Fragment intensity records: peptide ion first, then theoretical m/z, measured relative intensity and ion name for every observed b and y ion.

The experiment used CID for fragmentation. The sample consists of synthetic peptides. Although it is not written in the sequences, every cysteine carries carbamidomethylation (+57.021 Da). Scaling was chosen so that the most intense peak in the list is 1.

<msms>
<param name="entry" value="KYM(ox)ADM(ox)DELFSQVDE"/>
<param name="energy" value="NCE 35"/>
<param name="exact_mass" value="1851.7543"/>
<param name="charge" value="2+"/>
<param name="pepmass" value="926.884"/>
<m_z>263.087 292.166 362.156 439.201 444.167 490.214 508.689 510.238 565.231 577.246 625.265 638.765 682.281 724.315 746.310 772.300 795.844 837.399 853.358 887.327 966.441 1016.370 1081.468 1129.454 1228.504 1276.522 1343.531 1363.554 1414.568 1491.613 1561.603 1590.682</m_z>
<ab>0.01 0.01 0.09 0.08 0.01 0.04 0.01 0.12 0.07 0.30 0.07 0.07 0.15 0.26 0.35 0.10 1.00 0.17 0.69 0.08 0.03 0.24 0.06 0.45 0.03 0.69 0.03 0.21 0.04 0.21 0.01 0.02</ab>
<assignment>"y2" "b2" "y3" "b3" "b7^2" "y4" "b8^2" "b4" "b9^2" "y5" "b5" "b10^2" "b11^2" "y6" "b12^2" "b6" "b13^2" "y7" "b14^2" "b7" "y8" "b8" "y9" "b9" "y10" "b10" "y11" "b11" "y12" "b12" "y13" "b13"</assignment>
</msms>

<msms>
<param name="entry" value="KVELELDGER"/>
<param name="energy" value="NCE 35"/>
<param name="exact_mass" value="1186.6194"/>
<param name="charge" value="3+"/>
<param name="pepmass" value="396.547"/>
<m_z>152.584 175.119 179.110 181.095 238.609 295.151 300.174 304.162 356.716 357.213 361.183 414.229 416.214 442.740 470.297 476.210 480.735 507.261 530.269 589.294 599.340 712.424 718.337 827.451 831.421 884.472</m_z>
<ab>0.01 0.09 0.01 0.04 0.33 0.68 0.37 0.08 0.70 0.70 0.52 0.40 0.08 0.07 0.35 0.97 0.20 0.08 0.10 0.24 1.00 0.13 0.01 0.01 0.01 0.01</ab>
<assignment>"y2^2" "y1" "b3^2" "y3^2" "y4^2" "y5^2" "b5^2" "y2" "b6^2" "b3" "y3" "b7^2" "y7^2" "b8^2" "b4" "y4" "y8^2" "b9^2" "y9^2" "y5" "b5" "b6" "y6" "b7" "y7" "b8"</assignment>
</msms>

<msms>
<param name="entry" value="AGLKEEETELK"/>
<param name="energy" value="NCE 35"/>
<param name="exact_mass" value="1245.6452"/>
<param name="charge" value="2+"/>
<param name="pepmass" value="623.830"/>
<m_z>242.150 260.197 310.169 370.245 379.190 389.239 429.714 439.211 490.287 494.235 499.287 503.259 559.801 588.311 619.330 628.330 748.372 757.373 858.420 877.415 987.463 1005.510 1100.547 1118.594 1175.615</m_z>
<ab>0.12 0.37 0.01 0.05 0.01 0.04 0.01 0.01 0.30 0.03 0.16 0.48 0.27 0.24 0.01 0.04 0.41 0.23 0.07 1.00 0.61 0.22 0.26 0.05 0.01</ab>
<assignment>"b3" "y2" "y5^2" "b4" "b7^2" "y3" "b8^2" "y7^2" "y4" "b9^2" "b5" "y8^2" "y9^2" "y10^2" "y5" "b6" "y6" "b7" "b8" "y7" "b9" "y8" "b10" "y9" "y10"</assignment>
</msms>

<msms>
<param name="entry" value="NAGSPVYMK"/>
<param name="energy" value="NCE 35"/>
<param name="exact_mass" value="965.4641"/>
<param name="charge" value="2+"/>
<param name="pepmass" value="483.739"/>
<m_z>147.113 186.087 243.109 278.153 319.173 330.141 391.199 426.718 427.194 441.217 526.262 540.285 637.338 689.325 724.370 781.391 820.366 852.428</m_z>
<ab>0.01 0.25 0.07 0.06 0.01 0.21 0.03 0.05 0.03 0.04 0.01 0.01 0.44 0.03 0.15 1.00 0.03 0.02</ab>
<assignment>"y1" "b2" "b3" "y2" "y5^2" "b4" "y7^2" "y8^2" "b5" "y3" "b6" "y4" "y5" "b7" "y6" "y7" "b8" "y8"</assignment>
</msms>

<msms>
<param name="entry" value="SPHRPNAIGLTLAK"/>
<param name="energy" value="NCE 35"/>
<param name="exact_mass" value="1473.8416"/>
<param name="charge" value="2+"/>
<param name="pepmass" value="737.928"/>
<m_z>218.150 322.151 331.234 358.239 380.696 393.758 432.282 437.238 465.749 478.252 499.306 522.291 545.366 572.815 575.305 577.356 602.387 629.357 645.886 664.875 689.348 694.412 715.471 760.385 786.508 873.469 900.551 930.490 997.604 1043.574 1144.622 1153.705 1257.706 1290.764 1328.743</m_z>
<ab>0.02 0.02 0.06 0.01 0.01 0.01 0.08 0.03 0.05 0.09 0.01 0.12 0.02 0.40 0.01 0.04 0.12 0.18 1.00 0.45 0.04 0.05 0.06 0.04 0.03 0.17 0.01 0.06 0.20 0.18 0.09 0.08 0.15 0.02 0.12</ab>
<assignment>"y2" "b3" "y3" "y7^2" "b7^2" "y8^2" "y4" "b8^2" "b9^2" "b4" "y10^2" "b10^2" "y5" "b11^2" "b5" "y11^2" "y6" "b12^2" "y12^2" "b13^2" "b6" "y13^2" "y7" "b7" "y8" "b8" "y9" "b9" "y10" "b10" "b11" "y11" "b12" "y12" "b13"</assignment>
</msms>

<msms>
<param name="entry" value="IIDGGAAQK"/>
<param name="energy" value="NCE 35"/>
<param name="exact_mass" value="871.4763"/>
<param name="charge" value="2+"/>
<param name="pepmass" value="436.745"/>
<m_z>147.113 209.126 227.175 266.148 275.171 323.661 342.202 346.208 380.203 399.224 417.246 456.245 474.267 527.282 531.289 598.320 646.315 726.378 759.400</m_z>
<ab>0.23 0.07 0.13 0.03 0.08 0.10 0.13 0.04 0.71 0.14 0.40 1.00 0.07 0.06 0.05 0.28 0.41 0.49 0.25</ab>
<assignment>"y1" "y4^2" "b2" "y6^2" "y2" "y7^2" "b3" "y3" "y8^2" "b4" "y4" "b5" "y5" "b6" "y6" "b7" "y7" "b8" "y8"</assignment>
</msms>

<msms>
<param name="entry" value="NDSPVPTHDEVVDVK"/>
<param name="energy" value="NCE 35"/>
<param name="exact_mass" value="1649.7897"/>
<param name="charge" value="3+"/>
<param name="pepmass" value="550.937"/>
<m_z>230.077 246.181 280.176 317.109 361.208 402.211 414.162 424.698 460.277 470.740 513.230 521.264 559.345 569.791 596.267 610.283 645.802 667.851 688.388 703.315 711.331 711.367 768.881 803.415 940.473 963.417 1041.521 1092.459 1138.574 1191.528 1237.642 1405.623</m_z>
<ab>0.24 0.16 0.01 0.09 0.01 0.01 0.01 0.01 0.01 0.01 0.03 0.01 0.01 0.22 0.01 0.01 0.01 0.71 0.01 0.14 1.00 1.00 0.07 0.01 0.01 0.01 0.01 0.01 0.02 0.01 0.01 0.01</ab>
<assignment>"b2" "y2" "y5^2" "b3" "y3" "y7^2" "b4" "b8^2" "y4" "y8^2" "b5" "y9^2" "y5" "y10^2" "b11^2" "b6" "b12^2" "y12^2" "y6" "b13^2" "b7" "y13^2" "y14^2" "y7" "y8" "b9" "y9" "b10" "y10" "b11" "y11" "b13"</assignment>
</msms>

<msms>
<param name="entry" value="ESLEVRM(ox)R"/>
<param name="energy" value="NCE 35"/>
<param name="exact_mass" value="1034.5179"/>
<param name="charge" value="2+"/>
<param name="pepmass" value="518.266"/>
<m_z>175.119 217.082 289.166 322.154 330.166 353.687 357.693 410.229 431.210 453.745 459.209 558.277 577.324 706.366 714.378 819.451 861.413 906.483</m_z>
<ab>0.11 0.01 0.36 0.08 0.02 0.03 0.04 0.07 0.03 1.00 0.09 0.02 0.11 0.03 0.09 0.01 0.17 0.01</ab>
<assignment>"y1" "b2" "y4^2" "y2" "b3" "y5^2" "b6^2" "y6^2" "b7^2" "y7^2" "b4" "b5" "y4" "y5" "b6" "y6" "b7" "y7"</assignment>
</msms>